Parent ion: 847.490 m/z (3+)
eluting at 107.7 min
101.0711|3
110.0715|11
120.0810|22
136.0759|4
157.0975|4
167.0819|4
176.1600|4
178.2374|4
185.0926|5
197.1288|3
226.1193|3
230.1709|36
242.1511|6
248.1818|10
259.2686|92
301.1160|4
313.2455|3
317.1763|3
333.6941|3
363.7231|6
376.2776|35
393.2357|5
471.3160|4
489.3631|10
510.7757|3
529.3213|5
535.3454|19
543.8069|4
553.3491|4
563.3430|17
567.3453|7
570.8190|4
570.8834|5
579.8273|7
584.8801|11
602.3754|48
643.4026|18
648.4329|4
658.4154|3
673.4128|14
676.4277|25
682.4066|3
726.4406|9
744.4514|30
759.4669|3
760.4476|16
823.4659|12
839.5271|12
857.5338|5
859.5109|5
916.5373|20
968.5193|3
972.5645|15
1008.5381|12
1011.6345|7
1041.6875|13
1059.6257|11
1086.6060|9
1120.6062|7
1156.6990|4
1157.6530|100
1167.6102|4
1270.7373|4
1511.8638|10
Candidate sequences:
- [TMT6plex]-ATQITLN[Deamidated]NALQLIGVSAPEK[TMT6plex] 98%
Modifications: a TMT 6/10/11-plex tag on the N-terminus, deamidation on N7 and a TMT 6/10/11-plex tag on K20
Elemental formula: C107[13C]8H196N26[15N]2O35
Calculated monoisotopic mass: 2539.4627 Da
Explained intensity: 52%
Backbone bonds with an ion: 14 of 19
Protein match: Arginine--tRNA ligase (argS, P46906)
Organism: Bacillus subtilis
Residues the ladder does not order: A1-I4, Q11-L12, P18-E19
Assignments:
- 376.2776: y1
- 602.3754: y3
- 673.4128: y4
- 760.4476: y5
- 859.5109: y6
- 916.5373: y7
- 643.4026: b4
- 744.4514: b5
- 857.5338: b6
- 972.5645: b7
- 1086.6060: b8
- 1157.6530: b9
- 1270.7373: b10
- 1511.8638: b12
- 563.3430: y9-NH3^2
- 726.4406: b5-H2O
- 839.5271: b6-H2O
- 157.0975: internal GV
- 242.1511: internal QI
- 301.1160: internal N[Deamidated]NA
- 101.0711: imm(Q)
- 230.1709: intact tag

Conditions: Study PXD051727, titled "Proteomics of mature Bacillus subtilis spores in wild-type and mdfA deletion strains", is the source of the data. The sample is from Bacillus subtilis PY79. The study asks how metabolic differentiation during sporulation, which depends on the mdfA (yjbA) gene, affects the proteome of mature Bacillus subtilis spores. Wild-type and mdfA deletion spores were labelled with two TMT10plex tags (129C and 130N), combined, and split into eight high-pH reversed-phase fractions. Conditions of this sample: strain: PY79; material: mature spores; extract: high pH reversed-phase peptide fraction; fraction: 6. The protease used was trypsin. Run on Orbitrap Fusion.